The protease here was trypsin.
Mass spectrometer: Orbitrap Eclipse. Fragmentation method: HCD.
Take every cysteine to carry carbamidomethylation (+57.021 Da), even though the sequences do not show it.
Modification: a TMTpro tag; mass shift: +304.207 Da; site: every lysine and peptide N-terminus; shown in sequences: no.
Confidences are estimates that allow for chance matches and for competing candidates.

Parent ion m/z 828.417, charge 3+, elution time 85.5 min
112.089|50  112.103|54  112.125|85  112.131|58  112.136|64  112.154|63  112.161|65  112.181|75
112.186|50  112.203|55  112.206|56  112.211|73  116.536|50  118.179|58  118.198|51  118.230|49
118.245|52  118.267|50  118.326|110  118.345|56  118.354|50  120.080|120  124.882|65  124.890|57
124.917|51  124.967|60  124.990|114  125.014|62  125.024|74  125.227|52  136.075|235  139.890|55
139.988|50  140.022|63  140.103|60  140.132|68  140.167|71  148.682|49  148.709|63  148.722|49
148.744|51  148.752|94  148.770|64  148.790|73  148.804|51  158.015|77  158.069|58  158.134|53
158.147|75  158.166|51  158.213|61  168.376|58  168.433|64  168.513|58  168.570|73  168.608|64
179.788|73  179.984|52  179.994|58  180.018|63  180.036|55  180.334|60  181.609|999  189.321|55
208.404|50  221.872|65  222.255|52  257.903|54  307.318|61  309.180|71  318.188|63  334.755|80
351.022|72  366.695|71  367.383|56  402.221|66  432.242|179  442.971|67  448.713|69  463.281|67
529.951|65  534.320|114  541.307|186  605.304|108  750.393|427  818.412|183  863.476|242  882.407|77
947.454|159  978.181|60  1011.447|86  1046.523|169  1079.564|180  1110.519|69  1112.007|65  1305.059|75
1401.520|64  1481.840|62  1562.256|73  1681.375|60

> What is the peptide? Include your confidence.
1. SAATDIFSYLVEYNPSM[Oxidation]VR (99%)

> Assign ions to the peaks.
y5 at 605.304 | y7 +YN at 882.407 | y8 +E at 1011.447 | y9 +V at 1110.519 | b2 +SA at 463.281 | b3 +A at 534.320 | b5 +TD at 750.393 | b6 +I at 863.476 | y5-CH4SO at 541.307 | y7-CH4SO at 818.412 | y8-CH4SO at 947.454 | y9-CH4SO at 1046.523 | b8-H2O at 1079.564 | Imm-F at 120.080 | Imm-Y at 136.075

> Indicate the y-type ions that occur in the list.
y5, y7, y8 and y9.